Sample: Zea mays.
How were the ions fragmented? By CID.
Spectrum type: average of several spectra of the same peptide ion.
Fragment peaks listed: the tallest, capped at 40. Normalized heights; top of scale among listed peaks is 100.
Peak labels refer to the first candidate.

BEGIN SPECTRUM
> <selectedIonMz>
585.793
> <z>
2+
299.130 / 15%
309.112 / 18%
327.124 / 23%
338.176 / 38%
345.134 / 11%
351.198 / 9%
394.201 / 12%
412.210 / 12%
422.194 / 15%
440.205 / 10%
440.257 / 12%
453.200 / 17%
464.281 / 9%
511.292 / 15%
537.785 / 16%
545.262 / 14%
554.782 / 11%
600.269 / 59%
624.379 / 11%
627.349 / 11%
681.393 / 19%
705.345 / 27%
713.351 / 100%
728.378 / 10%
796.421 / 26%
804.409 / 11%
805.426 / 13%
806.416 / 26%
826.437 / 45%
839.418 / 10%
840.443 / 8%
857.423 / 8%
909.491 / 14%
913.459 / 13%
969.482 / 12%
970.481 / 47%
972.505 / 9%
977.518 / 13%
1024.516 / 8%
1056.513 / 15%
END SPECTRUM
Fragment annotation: 327.124 [b(4)-H2O], 338.176 [y(2)], 345.134 [b(4)], 440.205 [b(5)-H2O], 453.200 [y(3)], 600.269 [y(4)], 713.351 [y(5)], 826.437 [y(6)], 913.459 [y(7)], 970.481 [y(8)]
Putative peptide: EAGSILFDYR
Estimated confidence: 99%
Modifications: none | Monoisotopic mass: 1169.5717 Da | Intensity explained: 47% | Bond coverage: 7 of 9